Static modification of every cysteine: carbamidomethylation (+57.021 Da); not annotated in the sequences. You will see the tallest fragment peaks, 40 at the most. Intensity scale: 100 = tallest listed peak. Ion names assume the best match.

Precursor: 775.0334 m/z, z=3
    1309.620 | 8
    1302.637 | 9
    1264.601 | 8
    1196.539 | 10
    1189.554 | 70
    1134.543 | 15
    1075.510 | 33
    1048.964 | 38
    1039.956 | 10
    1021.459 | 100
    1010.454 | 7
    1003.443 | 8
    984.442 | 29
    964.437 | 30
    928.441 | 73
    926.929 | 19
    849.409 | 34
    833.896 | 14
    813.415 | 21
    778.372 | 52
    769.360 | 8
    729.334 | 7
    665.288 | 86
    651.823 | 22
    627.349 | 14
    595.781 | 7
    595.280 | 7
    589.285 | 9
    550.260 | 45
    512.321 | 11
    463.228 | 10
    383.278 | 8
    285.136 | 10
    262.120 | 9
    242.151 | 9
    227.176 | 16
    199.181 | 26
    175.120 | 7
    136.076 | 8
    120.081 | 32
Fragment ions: 1021.46 is y10 | 665.29 is y6 | 928.44 is b8 | 1189.55 is b10 | 778.37 is y7 | 550.26 is y5 | 849.41 is y8 | 1075.51 is b9 | 120.08 is imm(F) | 964.44 is y9 | 199.18 is internal LL-CO | 651.82 is b11++ | 813.42 is b7 | 227.18 is internal LL | 1134.54 is y11 | 627.35 is b5 | 512.32 is b4 | 463.23 is y4 | 262.12 is internal FN | 1302.64 is b11 | 383.28 is b3 | 1003.44 is y10-H2O | 769.36 is precursor-NH3+++ | 175.12 is y1 | 595.78 is b10++ 13C | 729.33 is b13-NH3++ | 595.28 is b10++
Suggested sequence: RLLEDGEDFNLGDALDSSNSR (99%)
Precursor error: +2.6 ppm
Explained intensity: 81%
Backbone bonds with an ion: 15 of 20
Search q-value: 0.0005
From protein: Keratin 18 (KRT18, A0A5G2RBD3)
Organism: Sus scrofa

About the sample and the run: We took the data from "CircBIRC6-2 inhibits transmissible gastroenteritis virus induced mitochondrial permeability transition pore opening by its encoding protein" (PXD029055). organism=Sus scrofa domesticus. IPEC-J2 cells transfected with Flag-BIRC6-236aa for 48 h, then infected with TGEV at 1 MOI for 12 h. Lysates immunoprecipitated with anti-Flag or IgG on protein A/G agarose, run on SDS-PAGE, trypsin digested, nanoLC-MS/MS on Orbitrap (DDA). Sample details: strain: IPEC-J2; material: cells; genotype: overexpression of Flag-BIRC6-236aa; treatment: TGEV infection; dose: 1 MOI; time: 12 h after infection; extract: anti-Flag immunoprecipitate. Proteins were cut into peptides with trypsin. Acquisition: HCD on Orbitrap Fusion Lumos.